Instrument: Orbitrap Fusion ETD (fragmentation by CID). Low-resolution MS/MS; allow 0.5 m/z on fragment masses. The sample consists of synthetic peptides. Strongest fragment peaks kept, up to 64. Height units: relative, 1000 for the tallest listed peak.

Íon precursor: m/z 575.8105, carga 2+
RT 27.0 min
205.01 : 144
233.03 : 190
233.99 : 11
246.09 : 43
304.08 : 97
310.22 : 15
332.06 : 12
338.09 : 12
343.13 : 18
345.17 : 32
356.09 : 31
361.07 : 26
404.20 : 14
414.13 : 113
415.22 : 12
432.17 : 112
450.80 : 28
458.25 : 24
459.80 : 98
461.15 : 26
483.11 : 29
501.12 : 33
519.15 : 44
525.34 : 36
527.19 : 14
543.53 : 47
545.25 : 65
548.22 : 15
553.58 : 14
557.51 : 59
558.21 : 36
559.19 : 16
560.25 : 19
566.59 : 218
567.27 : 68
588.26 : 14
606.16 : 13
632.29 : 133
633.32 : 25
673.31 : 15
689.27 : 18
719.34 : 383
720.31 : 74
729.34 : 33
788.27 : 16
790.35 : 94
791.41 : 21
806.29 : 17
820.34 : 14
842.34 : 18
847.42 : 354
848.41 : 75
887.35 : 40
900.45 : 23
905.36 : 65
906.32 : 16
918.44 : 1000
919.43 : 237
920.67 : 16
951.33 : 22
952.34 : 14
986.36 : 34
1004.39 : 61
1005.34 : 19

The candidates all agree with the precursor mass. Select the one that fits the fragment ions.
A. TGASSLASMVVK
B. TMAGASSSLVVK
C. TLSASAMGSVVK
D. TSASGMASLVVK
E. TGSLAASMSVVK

B, TMAGASSSLVVK.

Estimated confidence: near certain, 99%
Peak labels:
mz,ion
205.01,a2
233.03,b2
246.09,y2
304.08,b3
345.17,y3
361.07,b4
414.13,b5-H2O
415.22,b5-H2O isotope
432.17,b5
458.25,y4
459.80,y10 2+
501.12,b6-H2O
519.15,b6
525.34,y11 2+
545.25,y5
566.59,parent-H2O 2+
632.29,y6
633.32,y6 isotope
719.34,y7
720.31,y7 isotope
790.35,y8
791.41,y8 isotope
847.42,y9
848.41,y9 isotope
887.35,b10-H2O
900.45,y10-H2O
905.36,b10
906.32,b10 isotope
918.44,y10
919.43,y10 isotope
986.36,b11-H2O
1004.39,b11
1005.34,b11 isotope